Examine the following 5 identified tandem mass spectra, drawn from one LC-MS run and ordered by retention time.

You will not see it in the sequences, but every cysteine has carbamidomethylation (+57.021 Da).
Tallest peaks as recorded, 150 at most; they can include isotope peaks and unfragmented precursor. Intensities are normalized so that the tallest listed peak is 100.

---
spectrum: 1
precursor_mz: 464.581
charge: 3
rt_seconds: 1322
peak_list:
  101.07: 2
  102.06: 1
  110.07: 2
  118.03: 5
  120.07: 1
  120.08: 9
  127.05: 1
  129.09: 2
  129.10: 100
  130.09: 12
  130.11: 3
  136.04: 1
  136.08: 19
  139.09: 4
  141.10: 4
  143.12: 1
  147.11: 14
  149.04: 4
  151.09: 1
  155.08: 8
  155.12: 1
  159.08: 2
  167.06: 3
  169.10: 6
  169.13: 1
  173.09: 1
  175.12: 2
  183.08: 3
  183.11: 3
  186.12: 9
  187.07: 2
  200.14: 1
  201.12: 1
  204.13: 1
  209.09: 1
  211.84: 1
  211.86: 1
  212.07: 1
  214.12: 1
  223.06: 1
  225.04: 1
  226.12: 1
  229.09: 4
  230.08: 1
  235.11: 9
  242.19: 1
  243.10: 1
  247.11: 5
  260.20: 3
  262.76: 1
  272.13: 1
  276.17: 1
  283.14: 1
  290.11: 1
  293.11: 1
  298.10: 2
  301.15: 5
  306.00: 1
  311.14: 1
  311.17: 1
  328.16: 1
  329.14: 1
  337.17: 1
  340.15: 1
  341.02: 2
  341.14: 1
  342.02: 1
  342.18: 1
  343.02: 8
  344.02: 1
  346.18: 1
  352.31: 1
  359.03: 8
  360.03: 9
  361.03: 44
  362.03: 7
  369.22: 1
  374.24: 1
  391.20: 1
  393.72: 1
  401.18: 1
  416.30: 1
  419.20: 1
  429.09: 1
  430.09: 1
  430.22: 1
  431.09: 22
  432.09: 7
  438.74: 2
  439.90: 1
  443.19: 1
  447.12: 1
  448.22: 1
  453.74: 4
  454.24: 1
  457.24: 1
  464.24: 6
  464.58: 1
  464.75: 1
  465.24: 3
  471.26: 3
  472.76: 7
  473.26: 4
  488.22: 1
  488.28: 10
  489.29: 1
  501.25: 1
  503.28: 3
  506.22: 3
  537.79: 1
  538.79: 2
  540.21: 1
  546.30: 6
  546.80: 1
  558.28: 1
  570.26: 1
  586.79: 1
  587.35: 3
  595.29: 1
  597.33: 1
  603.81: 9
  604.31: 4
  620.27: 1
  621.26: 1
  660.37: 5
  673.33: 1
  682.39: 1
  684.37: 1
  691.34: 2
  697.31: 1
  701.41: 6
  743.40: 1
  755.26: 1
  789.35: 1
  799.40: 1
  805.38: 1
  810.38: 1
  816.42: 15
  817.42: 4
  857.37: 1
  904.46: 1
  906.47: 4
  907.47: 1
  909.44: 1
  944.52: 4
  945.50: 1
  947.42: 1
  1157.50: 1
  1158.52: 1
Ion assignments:
Imm-F 120.08
y1-H2O 129.10
y1-NH3 130.09
y1-H2O 13C 130.11
y1 147.11
b2-NH3 169.10
b2 186.12
y2-H2O 242.19
y2 260.20
b3-H2O 283.14
b3 301.15
internal NVN 328.16
internal DNV 329.14
b6-H2O²⁺ 337.17
internal NNL 342.18
b6²⁺ 346.18
y3 374.24
internal KDF 391.20
internal DNVN 443.19
b4 448.22
internal KDNV 457.24
parent³⁺ 464.58
y4-NH3 471.26
y8²⁺ 472.76
y8²⁺ 13C 473.26
y4 488.28
y4 13C 489.29
internal DFKD 506.22
y9-NH3²⁺ 537.79
y9²⁺ 546.30
y9²⁺ 13C 546.80
y5 587.35
y10-NH3²⁺ 595.29
y10²⁺ 603.81
y10²⁺ 13C 604.31
b6-H2O 673.33
y6-NH3 684.37
b6 691.34
y7-NH3 799.40
b7 805.38
y7 816.42
y7 13C 817.42
b8 904.46
y8 944.52
Peptide call: GKDFKDNVNNLK - confident, 99%
Modified residues: none | Calculated mass: 1390.7205 Da | Matched intensity: 47% | Precursor neutral mass: 1390.721 Da

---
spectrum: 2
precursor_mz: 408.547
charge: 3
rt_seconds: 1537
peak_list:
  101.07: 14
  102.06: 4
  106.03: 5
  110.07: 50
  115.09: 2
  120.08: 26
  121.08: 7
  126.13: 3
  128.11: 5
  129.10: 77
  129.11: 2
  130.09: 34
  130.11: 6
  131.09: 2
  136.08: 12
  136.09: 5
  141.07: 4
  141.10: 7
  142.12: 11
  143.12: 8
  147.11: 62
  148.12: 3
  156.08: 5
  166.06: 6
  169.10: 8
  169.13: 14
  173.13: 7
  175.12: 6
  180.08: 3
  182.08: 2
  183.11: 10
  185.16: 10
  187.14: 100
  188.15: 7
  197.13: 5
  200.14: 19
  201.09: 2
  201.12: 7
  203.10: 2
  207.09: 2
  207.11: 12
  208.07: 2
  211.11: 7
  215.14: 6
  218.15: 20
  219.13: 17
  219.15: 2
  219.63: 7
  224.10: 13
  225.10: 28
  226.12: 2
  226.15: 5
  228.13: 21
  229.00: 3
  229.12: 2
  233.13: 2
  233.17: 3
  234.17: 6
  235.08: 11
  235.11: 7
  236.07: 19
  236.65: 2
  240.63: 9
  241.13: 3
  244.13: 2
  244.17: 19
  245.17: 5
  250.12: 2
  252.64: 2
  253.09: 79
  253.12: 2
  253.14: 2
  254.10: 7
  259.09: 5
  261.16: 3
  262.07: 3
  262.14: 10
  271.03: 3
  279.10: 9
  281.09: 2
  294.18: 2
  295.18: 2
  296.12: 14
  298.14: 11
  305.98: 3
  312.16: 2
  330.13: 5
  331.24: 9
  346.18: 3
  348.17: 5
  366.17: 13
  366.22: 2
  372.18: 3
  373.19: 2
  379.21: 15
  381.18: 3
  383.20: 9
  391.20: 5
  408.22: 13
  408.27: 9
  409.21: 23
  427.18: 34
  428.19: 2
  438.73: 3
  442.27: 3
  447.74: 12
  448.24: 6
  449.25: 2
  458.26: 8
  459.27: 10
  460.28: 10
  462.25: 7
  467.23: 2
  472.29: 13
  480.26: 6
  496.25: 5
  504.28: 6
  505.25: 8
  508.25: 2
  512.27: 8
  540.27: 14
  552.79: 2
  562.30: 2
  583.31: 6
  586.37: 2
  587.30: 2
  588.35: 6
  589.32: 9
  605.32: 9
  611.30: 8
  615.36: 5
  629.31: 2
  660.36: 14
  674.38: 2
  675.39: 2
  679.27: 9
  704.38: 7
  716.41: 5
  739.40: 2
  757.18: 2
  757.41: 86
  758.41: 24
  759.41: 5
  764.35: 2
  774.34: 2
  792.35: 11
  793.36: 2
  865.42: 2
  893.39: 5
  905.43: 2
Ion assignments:
Imm-E 102.06
Imm-H 110.07
y1-H2O 129.10
y1-NH3 130.09
y1-H2O 13C 130.11
y1-NH3 13C 131.09
y1 147.11
y1 13C 148.12
a2 187.14
a2 13C 188.15
b2-H2O 197.13
y2-H2O 200.14
y2-NH3 201.12
b2 215.14
y2 218.15
internal PAE 298.14
b3-H2O 312.16
internal AEE 330.13
y3 331.24
internal EEI 372.18
y7²⁺ 379.21
internal PAEE 427.18
internal PAEE 13C 428.19
y8-H2O²⁺ 438.73
y4-H2O 442.27
y8²⁺ 447.74
y8²⁺ 13C 448.24
y4 460.28
b4 467.23
y9-H2O²⁺ 496.25
y9²⁺ 505.25
internal PAEEI 540.27
y10-H2O²⁺ 552.79
y5 589.32
internal PAEEIA 611.30
y6 660.36
y7-H2O 739.40
y7 757.41
y7 13C 758.41
y7 13C2 759.41
b7 764.35
b8 893.39
Peptide call: TIDHPAEEIAK - confident, 99%
Modified residues: none | Calculated mass: 1222.6194 Da | Matched intensity: 48% | Precursor neutral mass: 1222.619 Da

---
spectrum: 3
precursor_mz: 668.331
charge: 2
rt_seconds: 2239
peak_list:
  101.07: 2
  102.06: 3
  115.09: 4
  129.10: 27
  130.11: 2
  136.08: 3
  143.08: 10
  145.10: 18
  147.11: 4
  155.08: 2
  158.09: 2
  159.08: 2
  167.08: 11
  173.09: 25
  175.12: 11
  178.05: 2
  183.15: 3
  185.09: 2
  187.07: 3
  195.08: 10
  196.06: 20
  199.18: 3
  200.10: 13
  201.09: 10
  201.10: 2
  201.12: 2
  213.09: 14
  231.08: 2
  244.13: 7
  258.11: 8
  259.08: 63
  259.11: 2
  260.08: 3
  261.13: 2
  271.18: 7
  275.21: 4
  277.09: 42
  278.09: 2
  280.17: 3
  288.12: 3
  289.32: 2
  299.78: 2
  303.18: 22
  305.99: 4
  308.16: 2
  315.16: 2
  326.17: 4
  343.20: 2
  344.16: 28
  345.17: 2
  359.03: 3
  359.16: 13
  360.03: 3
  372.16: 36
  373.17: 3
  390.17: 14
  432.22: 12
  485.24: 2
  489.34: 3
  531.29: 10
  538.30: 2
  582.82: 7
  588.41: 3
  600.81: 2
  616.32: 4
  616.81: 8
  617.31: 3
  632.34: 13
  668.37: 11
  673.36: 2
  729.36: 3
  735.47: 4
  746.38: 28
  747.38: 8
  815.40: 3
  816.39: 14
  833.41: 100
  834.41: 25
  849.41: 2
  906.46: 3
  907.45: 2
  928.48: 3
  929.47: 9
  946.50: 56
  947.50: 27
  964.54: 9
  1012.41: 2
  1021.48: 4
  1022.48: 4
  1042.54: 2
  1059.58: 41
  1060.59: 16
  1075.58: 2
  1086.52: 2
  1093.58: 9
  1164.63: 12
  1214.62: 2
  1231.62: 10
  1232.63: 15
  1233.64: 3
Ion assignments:
Imm-Q 101.07
a1 102.06
y1-NH3 158.09
y1 175.12
internal LS 201.12
b2-CH4SO 213.09
internal EQ 258.11
b2-H2O 259.08
b2-H2O 13C 260.08
internal M(+15.99)I 261.13
b2 277.09
b2 13C 278.09
y2 303.18
y5-NH3²⁺ 308.16
b3-CH4SO 326.17
b3-H2O 372.16
b3-H2O 13C 373.17
b3 390.17
y3 432.22
b4-H2O 485.24
y4 531.29
y5 632.34
y6-NH3 729.36
y6 746.38
y6 13C 747.38
y7-H2O 815.40
y7-NH3 816.39
y7 833.41
y7 13C 834.41
y8-H2O 928.48
y8-NH3 929.47
y8 946.50
y8 13C 947.50
y9 1059.58
y9 13C 1060.59
Peptide call: EM(+15.99)ILSNTVEQR - confident, 99%
Modified residues: oxidation on M2 | Calculated mass: 1334.6500 Da | Matched intensity: 61% | Precursor neutral mass: 1334.647 Da
Another precursor seems to contribute: TAAENDFVTLKK/2 at m/z 668.86, with y1 147.11, b2 173.09, b3 244.13, y2 275.21, y4 489.34, y6 735.47, y8 964.54, y10 1164.63

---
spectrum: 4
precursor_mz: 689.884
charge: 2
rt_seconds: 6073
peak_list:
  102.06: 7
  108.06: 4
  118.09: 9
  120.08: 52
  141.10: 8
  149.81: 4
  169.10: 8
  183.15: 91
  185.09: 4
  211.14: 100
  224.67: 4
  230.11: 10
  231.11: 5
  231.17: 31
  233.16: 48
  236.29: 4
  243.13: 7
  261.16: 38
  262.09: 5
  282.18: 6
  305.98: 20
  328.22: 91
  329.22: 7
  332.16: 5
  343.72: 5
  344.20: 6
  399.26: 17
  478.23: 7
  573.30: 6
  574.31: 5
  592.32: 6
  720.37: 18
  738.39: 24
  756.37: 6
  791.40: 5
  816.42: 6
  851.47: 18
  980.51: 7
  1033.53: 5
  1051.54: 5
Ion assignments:
Imm-E 102.06
y1 118.09
Imm-F 120.08
internal AP-CO 141.10
internal AP 169.10
internal PL-CO 183.15
internal PL 211.14
internal TQ 230.11
y2 231.17
a2 233.16
internal IE 243.13
b2 261.16
internal APL 282.18
y3 328.22
y3 13C 329.22
y4 399.26
b5-H2O 592.32
b6-H2O 720.37
b6 738.39
b7 851.47
b8 980.51
b9-H2O 1033.53
b9 1051.54
Peptide call: FLFTTQIEAPLV - confident, 99%
Modified residues: none | Calculated mass: 1377.7544 Da | Matched intensity: 86% | Precursor neutral mass: 1377.753 Da

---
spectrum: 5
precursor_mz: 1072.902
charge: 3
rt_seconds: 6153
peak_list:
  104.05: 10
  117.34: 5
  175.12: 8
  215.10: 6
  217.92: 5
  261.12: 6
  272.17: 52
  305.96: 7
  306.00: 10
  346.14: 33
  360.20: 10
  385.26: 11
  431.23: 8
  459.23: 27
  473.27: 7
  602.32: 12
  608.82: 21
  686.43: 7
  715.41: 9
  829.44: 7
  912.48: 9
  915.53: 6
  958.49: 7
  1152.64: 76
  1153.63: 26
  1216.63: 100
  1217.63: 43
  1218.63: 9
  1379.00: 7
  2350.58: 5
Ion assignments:
Imm-M 104.05
y1 175.12
b2 215.10
internal PY 261.12
y2 272.17
b3 346.14
y3 385.26
a4 431.23
b4 459.23
internal IPYV 473.27
internal PYVLE 602.32
y11²⁺ 608.82
y15²⁺ 829.44
y8 915.53
b9 958.49
y11-CH4SO 1152.64
y11-CH4SO 13C 1153.63
y11 1216.63
y11 13C 1217.63
y11 13C2 1218.63
Peptide call: VDMIISEGIPYVLELNTLPGM(+15.99)TQTSLIPR - fairly confident, 90%
Modified residues: oxidation on M21 | Calculated mass: 3215.6822 Da | Matched intensity: 86% | Precursor neutral mass: 3215.684 Da

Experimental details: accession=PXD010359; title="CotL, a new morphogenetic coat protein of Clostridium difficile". Sample organism: Clostridioides difficile 630. The study characterises CotL, a spore coat protein of Clostridioides difficile needed for assembly of the spore coat and exosporium. Shotgun proteomics of purified spores was used to identify spore proteins. Only one run, from strain 630 spores, is deposited here. Sample details: strain: 630; material: spores; extract: total spore proteins, urea 8 M. Proteolytic enzyme: trypsin. Which instrument and fragmentation? Q Exactive HF and HCD.